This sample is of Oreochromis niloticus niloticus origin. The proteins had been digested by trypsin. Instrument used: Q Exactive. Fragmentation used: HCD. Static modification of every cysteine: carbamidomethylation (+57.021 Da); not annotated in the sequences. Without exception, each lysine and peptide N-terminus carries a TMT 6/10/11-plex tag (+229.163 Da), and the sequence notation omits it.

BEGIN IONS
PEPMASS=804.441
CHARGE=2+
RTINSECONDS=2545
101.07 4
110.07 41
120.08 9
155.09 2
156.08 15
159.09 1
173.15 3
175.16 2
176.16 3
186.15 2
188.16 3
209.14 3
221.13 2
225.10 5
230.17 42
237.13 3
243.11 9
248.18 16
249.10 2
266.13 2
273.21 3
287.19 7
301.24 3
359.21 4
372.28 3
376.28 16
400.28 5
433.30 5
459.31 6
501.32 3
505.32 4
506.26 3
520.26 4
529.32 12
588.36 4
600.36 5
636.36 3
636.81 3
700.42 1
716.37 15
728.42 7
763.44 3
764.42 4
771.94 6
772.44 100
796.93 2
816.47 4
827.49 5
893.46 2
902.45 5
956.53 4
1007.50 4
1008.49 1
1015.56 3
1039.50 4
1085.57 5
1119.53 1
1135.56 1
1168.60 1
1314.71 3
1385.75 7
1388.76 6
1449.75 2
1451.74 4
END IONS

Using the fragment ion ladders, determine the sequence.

A precursor at m/z 804.441 with charge 2+ means a neutral mass of 1606.867 Da.

b ions: N-terminus first, starting mass one proton (1.007):
b1 287.19: +286.18 = G with the terminal +229.16
b2 400.28: +113.09 = L/I
b3 529.32: +129.04 = E
b4 600.36: +71.04 = A
b5 728.42: +128.06 = Q
b6 827.49: +99.07 = V
b7 956.53: +129.04 = E
b8 1085.57: +129.04 = E
From the final b ion to the full peptide (MH+, water subtracted): 504.29 = a gap that fits K(+229.16) + M(+15.99) (order open)

Putting the steps together: GLEAQVEE[gap 504.29]. This is not a full sequence. Leu and Ile weigh the same, so both are written L.

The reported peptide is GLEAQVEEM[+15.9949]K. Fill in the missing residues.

504.29 Da is M[+15.9949]K[+229.1629], whose residues add up to 504.293.
Total: 1606.864 Da calculated, 1606.867 Da from the precursor.

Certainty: confident
Peak identities: immonium Q 101.07 | cleaved tag 230.17 | b1 287.19 | a2 372.28 | y1 376.28 | b2 400.28 | y2-CH4SO 459.31 | a3 501.32 | b3 529.32 | y3-CH4SO 588.36 | b4 600.36 | a5 700.42 | b5 728.42 | precursor-CH4SO++ 772.44 | y5-CH4SO 816.47 | b6 827.49 | b7 956.53 | y7-CH4SO 1015.56 | b8 1085.57 | b9-CH4SO 1168.60
Likely interfering peptide: ELEDWHVHQNEQMEK (3+), giving y2 505.32 | y3 636.36 | b4 716.37 | y4 764.42 | y5 893.46 | b5 902.45 | y6 1007.50 | b6 1039.50